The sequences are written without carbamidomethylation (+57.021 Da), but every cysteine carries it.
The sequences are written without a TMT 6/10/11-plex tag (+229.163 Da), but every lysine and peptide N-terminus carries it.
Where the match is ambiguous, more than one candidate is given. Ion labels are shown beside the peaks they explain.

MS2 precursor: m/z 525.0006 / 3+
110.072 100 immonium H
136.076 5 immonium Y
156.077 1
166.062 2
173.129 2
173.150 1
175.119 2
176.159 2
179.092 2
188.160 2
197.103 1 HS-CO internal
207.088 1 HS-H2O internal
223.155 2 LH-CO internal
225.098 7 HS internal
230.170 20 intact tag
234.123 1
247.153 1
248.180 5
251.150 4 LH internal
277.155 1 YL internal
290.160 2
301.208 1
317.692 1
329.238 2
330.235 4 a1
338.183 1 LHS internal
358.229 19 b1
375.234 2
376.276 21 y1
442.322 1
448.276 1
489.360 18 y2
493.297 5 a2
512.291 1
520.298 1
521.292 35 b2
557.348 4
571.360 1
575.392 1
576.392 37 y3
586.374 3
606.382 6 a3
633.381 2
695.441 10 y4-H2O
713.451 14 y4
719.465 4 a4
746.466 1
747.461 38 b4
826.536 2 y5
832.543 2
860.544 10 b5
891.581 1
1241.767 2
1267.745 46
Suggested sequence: QYLLLHSLK - 0.99
Elemental formula: C69[13C]8H127N15[15N]2O17; Precursor error: -0.3 ppm; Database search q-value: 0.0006; Protein match: Cullin-associated NEDD8-dissociated protein 1 (CAND1, Q86VP6); Location: 906-914; Protein's organism: Homo sapiens; Neutral mass: 1571.980 Da; Order not fixed by the main ion series: none

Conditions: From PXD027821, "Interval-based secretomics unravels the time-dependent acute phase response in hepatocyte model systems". The sample comes from Homo sapiens. Recorded for this sample: material: secretome (cell culture supernatant). Protease used: trypsin. Acquisition was done on Q Exactive.